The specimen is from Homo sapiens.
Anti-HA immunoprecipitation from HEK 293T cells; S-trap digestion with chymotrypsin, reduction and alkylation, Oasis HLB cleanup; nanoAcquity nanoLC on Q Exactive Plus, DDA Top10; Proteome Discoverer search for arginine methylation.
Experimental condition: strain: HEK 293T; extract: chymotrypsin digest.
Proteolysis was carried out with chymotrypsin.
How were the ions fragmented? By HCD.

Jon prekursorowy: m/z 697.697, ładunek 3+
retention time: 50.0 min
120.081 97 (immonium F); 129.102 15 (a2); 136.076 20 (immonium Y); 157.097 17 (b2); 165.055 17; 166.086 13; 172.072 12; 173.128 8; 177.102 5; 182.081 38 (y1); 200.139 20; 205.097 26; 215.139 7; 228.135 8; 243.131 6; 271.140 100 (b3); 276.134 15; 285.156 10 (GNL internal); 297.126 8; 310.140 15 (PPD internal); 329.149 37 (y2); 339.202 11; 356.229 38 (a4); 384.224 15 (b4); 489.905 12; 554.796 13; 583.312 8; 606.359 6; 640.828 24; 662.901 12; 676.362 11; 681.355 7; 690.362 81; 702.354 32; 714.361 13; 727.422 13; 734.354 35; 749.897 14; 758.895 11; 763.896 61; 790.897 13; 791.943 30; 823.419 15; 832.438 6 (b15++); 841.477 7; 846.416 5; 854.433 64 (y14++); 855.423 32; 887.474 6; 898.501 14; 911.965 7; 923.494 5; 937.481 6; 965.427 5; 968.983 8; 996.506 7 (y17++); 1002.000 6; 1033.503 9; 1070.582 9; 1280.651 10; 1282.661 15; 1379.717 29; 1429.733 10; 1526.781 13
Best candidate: VGNLPPDIRTKDIEDVFY
Certainty: 90%
Modifications: none; Calculated monoisotopic mass: 2090.0684 Da; Bonds covered: 7 of 17; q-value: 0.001; Protein match: Serine/arginine-rich splicing factor 1 (SRSF1, Q07955); Residues: 20-37; Taxon: Homo sapiens; Observed mass: 2090.069 Da; Order not fixed by the main ion series: P5-D15